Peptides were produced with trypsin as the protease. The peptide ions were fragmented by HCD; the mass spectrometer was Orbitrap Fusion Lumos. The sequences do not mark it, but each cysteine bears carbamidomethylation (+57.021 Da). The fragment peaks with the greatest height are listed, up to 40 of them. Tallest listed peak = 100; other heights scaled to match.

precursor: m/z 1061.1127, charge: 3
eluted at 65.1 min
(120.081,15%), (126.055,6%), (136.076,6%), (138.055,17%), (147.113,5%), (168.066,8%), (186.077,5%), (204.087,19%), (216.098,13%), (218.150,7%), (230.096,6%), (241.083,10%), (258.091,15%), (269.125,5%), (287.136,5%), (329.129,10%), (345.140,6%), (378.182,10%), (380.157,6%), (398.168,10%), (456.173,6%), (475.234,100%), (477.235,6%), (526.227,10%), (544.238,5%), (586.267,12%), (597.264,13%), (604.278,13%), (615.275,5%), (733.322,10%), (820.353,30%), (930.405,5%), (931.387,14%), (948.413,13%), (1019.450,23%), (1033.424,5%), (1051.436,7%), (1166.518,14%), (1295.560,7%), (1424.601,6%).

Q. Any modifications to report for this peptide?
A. No, none.

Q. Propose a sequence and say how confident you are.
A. {"EGTQQASEGYFSQSQEEEFAQSEEPCAK": "confident"}

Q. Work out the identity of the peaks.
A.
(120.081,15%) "Imm-F", (126.055,6%) "?", (136.076,6%) "Imm-Y", (138.055,17%) "?", (147.113,5%) "y1", (168.066,8%) "?", (186.077,5%) "?", (204.087,19%) "?", (216.098,13%) "internal-SQ", (218.150,7%) "y2", (230.096,6%) "internal-PC-CO", (241.083,10%) "?", (258.091,15%) "internal-PC", (269.125,5%) "internal-GTQ-H2O", (287.136,5%) "internal-GTQ", (329.129,10%) "internal-PCA", (345.140,6%) "internal-SQE", (378.182,10%) "y3", (380.157,6%) "?", (398.168,10%) "b4-H2O", (456.173,6%) "?", (475.234,100%) "y4", (477.235,6%) "?", (526.227,10%) "b5-H2O", (544.238,5%) "b5", (586.267,12%) "y5-H2O", (597.264,13%) "b6-H2O", (604.278,13%) "y5", (615.275,5%) "b6", (733.322,10%) "y6", (820.353,30%) "y7", (930.405,5%) "y8-H2O", (931.387,14%) "y8-NH3", (948.413,13%) "y8", (1019.450,23%) "y9", (1033.424,5%) "b10-H2O", (1051.436,7%) "b10", (1166.518,14%) "y10", (1295.560,7%) "y11", (1424.601,6%) "y12".

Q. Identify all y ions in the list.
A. y1, y2, y3, y4, y5, y6, y7, y8, y9, y10, y11 and y12.

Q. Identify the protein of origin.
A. Drebrin (Dbn1, A0A0R4J1E3, Mus musculus), residues 600 to 627.